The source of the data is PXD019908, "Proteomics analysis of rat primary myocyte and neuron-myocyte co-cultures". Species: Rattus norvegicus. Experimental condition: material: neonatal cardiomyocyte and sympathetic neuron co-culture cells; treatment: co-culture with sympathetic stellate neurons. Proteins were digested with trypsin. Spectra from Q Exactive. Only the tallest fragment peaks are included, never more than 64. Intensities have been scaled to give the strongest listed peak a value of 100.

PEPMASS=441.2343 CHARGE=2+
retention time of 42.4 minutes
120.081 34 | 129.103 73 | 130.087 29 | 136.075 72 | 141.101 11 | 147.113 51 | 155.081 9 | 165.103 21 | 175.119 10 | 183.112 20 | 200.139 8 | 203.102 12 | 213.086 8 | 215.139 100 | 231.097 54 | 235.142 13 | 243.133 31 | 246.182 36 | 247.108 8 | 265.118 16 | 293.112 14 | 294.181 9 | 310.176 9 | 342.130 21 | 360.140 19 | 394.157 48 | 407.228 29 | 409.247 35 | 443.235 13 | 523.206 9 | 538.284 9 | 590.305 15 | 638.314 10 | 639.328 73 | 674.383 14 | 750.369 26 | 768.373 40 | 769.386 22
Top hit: LETEYVK
Assignment confidence: very high
Mods: none | Chemical formula: C40H64N8O14 | Precursor mass error: -0.2 ppm | Backbone bonds with an ion: 6 of 6 | Protein: Heparan sulfate proteoglycan 2 (Hspg2, F1LTJ5) | Position in protein: 119-125 | Taxon: Rattus norvegicus | Measured neutral mass: 880.454 Da | Order not fixed by the main ion series: none
Explained peaks: y1-H2O+ = 129.103, y1-NH3+ = 130.087, immonium Y = 136.075, y1+ = 147.113, internal-ET-CO = 203.102, internal-ET-H2O = 213.086, a2+ = 215.139, internal-ET = 231.097, b2+ = 243.133, y2+ = 246.182, internal-EY-CO = 265.118, internal-EY = 293.112, internal-ETE-H2O = 342.130, internal-ETE = 360.140, internal-TEY = 394.157, y3+ = 409.247, y4+ = 538.284, y5+ = 639.328, y6-H2O+ = 750.369, y6+ = 768.373